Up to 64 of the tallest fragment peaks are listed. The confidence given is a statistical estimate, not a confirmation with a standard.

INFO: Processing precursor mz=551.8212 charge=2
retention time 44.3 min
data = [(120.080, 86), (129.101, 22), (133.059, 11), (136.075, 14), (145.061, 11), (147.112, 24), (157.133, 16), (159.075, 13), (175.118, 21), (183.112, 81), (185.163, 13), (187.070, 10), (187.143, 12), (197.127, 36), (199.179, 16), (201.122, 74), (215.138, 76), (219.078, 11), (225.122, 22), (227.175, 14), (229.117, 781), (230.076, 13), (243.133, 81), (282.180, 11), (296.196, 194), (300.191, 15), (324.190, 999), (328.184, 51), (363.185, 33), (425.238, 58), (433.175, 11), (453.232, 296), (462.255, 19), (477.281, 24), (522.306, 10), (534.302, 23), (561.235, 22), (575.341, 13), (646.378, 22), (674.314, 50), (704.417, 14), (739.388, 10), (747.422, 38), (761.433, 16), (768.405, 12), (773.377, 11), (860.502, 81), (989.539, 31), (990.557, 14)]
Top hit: IELTALVTDK (90%)
PTMs: none; Monoisotopic mass: 1101.6281 Da; Mass error: -0.3 ppm; Intensity explained: 13%; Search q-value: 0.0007; Protein match: Acyl-CoA dehydrogenase family member 9, mitochondrial (acdh-13, H2KYN3); Residues: 274-283; Measured neutral mass: 1101.628 Da; Residues the ladder does not order: T8-D9
Interpreted peaks:
b(2)	243.13
y(8)	860.50
a(2)	215.14
y(7)	747.42
y(3)	363.19
y(9)	989.54
y(1)	147.11
b(2)-H2O	225.12
y(6)	646.38
y(1)-H2O	129.10
y(4)	462.26
y(5)	575.34

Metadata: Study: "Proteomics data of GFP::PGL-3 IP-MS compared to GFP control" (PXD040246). The sample analysed here came from Caenorhabditis elegans. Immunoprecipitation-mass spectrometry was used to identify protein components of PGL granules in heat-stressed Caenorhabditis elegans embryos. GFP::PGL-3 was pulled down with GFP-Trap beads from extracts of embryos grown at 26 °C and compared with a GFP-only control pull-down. Conditions of this sample: material: embryos; treatment: heat stress (26 °C); extract: GFP-Trap immunoprecipitation. Cleavage enzyme: trypsin. Data were collected with HCD fragmentation on Orbitrap Exploris 480.